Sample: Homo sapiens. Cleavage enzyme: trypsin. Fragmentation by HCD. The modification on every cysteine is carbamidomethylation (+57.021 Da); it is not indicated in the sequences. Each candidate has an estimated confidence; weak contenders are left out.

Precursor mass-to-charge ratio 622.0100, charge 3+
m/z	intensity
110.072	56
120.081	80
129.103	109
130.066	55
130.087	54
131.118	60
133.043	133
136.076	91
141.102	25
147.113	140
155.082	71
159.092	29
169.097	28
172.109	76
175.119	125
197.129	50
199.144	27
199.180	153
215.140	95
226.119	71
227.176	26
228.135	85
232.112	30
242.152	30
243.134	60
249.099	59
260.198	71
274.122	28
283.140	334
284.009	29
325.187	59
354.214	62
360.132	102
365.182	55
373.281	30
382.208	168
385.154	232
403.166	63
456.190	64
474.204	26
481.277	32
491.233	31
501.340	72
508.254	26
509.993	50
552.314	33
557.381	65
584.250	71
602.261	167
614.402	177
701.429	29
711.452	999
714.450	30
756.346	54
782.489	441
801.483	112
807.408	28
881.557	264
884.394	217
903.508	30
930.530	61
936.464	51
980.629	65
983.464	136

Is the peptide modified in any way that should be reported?
None.

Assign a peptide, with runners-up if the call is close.
ELCAQPGQVVAPGAVLVR, probability 99%

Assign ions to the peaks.
711.452 (y7), 782.489 (y8), 283.140 (int QPG), 881.557 (y9), 385.154 (b3-18), 884.394 (b8), 614.402 (y6), 382.208 (int PGQV), 602.261 (b5), 983.464 (b9), 133.043 (imm(C(cam))), 175.119 (y1), 360.132 (int CAQ), 215.140 (a2), 228.135 (int QV), 584.250 (b5-18), 226.119 (int QP), 155.082 (int PG), 557.381 (y5), 980.629 (y10), 456.190 (b4-18), 403.166 (b3), 243.134 (b2), 325.187 (int VAPG), 552.314 (int PGQVVA), 481.277 (int PGQVV), 274.122 (int LC), 169.097 (int AP), 199.144 (int VV), 474.204 (b4), 141.102 (int AP-28)

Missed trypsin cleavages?
No, none.

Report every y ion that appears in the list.
y1, y5, y6, y7, y8, y9 and y10.

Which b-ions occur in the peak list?
b2, b3, b4, b5, b8 and b9.

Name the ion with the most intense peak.
Peak m/z 711.452 -> y7: the last 7 residues (PGAVLVR), charge 1+.